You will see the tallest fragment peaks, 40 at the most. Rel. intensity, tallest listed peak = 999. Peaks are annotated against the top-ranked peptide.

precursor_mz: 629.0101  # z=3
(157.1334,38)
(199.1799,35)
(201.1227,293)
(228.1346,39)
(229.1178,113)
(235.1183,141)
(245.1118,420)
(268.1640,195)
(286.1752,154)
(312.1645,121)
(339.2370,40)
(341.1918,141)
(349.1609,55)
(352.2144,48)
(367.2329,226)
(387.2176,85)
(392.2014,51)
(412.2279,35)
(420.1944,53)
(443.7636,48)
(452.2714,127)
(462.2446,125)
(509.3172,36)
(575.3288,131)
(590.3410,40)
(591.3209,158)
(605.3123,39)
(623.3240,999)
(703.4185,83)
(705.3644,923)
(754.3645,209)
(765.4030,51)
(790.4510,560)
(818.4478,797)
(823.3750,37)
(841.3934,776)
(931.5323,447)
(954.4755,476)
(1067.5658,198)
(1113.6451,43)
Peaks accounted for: 341.19 is y3 +HGK | 412.23 is y4 +A | 623.32 is y6 +PN | 312.16 is y6++ | 754.36 is y7 +M | 841.39 is y8 +S | 954.48 is y9 +I | 1067.57 is y10 +L | 229.12 is b2 +DL | 591.32 is b5 +KPH | 705.36 is b6 +N | 818.45 is b7 +I | 931.53 is b8 +L | 823.38 is y8-H2O | 1113.65 is b10-H2O | 201.12 is a2 | 790.45 is a7 | 228.13 is internal NI | 235.12 is internal PH | 339.24 is internal LKP | 349.16 is internal PHN | 420.19 is internal PNAH | 462.24 is internal PHNI | 575.33 is internal PHNIL
Peptide candidates:
1) DLKPHNILISMPNAHGK | 0.99
Modified residues: none; Precursor mass error: +2.4 ppm; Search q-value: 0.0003; Protein's organism: Homo sapiens; Neutral mass: 1884.008 Da; Order not fixed by the main ion series: D1-L2, K3-H5, P12-N13, H15-K17

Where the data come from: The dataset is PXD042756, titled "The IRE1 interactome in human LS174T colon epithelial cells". The sample analysed here came from Homo sapiens. Enzymatic digestion was performed using trypsin. Data acquired on Q Exactive. Processing: isotope clusters collapsed and converted to charge 1; other peaks left as measured.